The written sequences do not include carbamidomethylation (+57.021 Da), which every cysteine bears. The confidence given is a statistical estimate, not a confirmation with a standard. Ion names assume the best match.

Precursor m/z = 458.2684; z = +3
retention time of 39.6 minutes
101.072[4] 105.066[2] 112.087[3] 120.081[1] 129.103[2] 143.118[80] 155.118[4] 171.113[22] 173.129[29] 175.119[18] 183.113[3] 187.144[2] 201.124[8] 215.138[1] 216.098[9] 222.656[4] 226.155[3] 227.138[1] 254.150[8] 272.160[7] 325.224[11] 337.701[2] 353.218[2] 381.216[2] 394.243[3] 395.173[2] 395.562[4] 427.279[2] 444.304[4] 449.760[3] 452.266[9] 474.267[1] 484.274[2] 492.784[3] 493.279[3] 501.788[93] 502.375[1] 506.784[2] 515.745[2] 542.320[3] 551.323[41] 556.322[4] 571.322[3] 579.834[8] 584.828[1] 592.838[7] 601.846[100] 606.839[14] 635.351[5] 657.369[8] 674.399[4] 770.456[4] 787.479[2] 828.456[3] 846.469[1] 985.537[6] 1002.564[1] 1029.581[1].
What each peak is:
y1	175.12
y3	444.30
y3++	222.66
y5	674.40
y5++	337.70
y6	787.48
y6++	394.24
y8	1002.56
y8++	501.79
y9++	551.32
y10++	601.85
b2	171.11
b3	272.16
y3-NH3	427.28
y4-NH3	556.32
y5-NH3	657.37
y6-NH3	770.46
y7-NH3++	449.76
y8-NH3	985.54
y8-H2O++	492.78
y8-NH3++	493.28
y9-H2O++	542.32
y10-H2O++	592.84
b3-H2O	254.15
b4-H2O	353.22
a2	143.12
precursor-H2O+++	452.27
int TV-CO	173.13
int TV-H2O	183.11
int LT-CO	187.14
int TV	201.12
int LT	215.14
int SQ	216.10
imm Q	101.07
imm R-NH3	112.09
Peptide call: GLTVSQLTELRR
Assignment confidence: secure
Other contenders: none found
Modifications: none
Theoretical neutral mass: 1371.7834 Da
Mass error: -0.0 ppm
Intensity explained: 87%
Bond coverage: 7 of 11
Source protein: Large ribosomal subunit protein uL10 (rplJ, Q0RRT3)
Protein positions: 30-41
Organism: Frankia alni

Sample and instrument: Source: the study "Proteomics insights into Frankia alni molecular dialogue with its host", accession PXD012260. Organism: Frankia alni ACN14a. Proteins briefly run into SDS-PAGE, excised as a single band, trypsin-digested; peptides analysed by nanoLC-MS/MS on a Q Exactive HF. Experimental condition: strain: ACN14a. Proteolytic enzyme: trypsin.